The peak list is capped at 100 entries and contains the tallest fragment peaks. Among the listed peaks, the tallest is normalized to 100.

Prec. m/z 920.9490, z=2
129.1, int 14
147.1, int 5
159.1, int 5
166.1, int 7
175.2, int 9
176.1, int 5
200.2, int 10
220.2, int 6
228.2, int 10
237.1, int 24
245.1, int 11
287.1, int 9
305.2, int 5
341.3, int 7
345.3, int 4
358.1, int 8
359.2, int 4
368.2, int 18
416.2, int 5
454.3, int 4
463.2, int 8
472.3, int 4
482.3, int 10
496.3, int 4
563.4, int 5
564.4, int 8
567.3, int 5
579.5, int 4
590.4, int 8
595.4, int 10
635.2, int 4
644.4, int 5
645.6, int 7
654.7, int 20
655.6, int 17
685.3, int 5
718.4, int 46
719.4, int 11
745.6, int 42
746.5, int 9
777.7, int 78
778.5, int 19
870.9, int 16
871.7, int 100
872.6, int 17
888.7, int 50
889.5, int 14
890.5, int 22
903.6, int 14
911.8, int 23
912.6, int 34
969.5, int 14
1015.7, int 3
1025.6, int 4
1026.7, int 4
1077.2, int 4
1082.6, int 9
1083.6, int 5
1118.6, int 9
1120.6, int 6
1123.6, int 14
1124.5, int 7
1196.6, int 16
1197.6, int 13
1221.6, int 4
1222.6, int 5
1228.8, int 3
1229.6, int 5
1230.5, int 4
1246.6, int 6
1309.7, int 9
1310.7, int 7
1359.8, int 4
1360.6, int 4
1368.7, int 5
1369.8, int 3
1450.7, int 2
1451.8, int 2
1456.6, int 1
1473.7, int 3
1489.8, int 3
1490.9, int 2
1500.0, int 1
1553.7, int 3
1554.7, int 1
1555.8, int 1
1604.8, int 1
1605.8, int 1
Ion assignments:
ion	m/z
y1-H2O	129.1
y1	147.1
b2	237.1
y3-H2O	287.1
y3	305.2
b3	368.2
a4	454.3
y5	463.2
b4	482.3
a5	567.3
b5	595.4
y8	718.4
y8 isotope	719.4
y17^2+	871.7
y10	890.5
parent-H2O^2+	911.8
y12	1118.6
b10	1123.6
b10 isotope	1124.5
y13-H2O	1228.8
y13-NH3	1229.6
y13-NH3 isotope	1230.5
y13	1246.6
y14	1359.8
y15-NH3	1456.6
y15	1473.7
y16	1604.8
Proposed peptide: VHMNLQEVGDPSAGTGTK
Est. probability: 0.99
Alternative assignments: n/a
Modified residues: none | Formula: C76H125N23O28S | Precursor mass error: +2.7 ppm | Explained intensity: 38% | Protein match: Dystonin (Dst, Q91ZU6) | Protein positions: 3093-3110 | Organism: Mus musculus | Observed mass: 1839.883 Da | Order not shown by the fragments: E7-V8, G9-D10, P11-A13, G14-T15, G16-T17

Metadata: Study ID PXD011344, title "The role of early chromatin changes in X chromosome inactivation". Source organism: Mus musculus. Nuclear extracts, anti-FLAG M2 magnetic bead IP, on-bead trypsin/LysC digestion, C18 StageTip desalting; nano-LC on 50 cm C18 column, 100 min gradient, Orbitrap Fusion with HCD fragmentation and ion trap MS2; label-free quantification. Proteolysis was carried out with trypsin. MS instrument: Orbitrap Fusion | fragmentation: HCD. Low-resolution MS/MS; allow 0.5 m/z on fragment masses.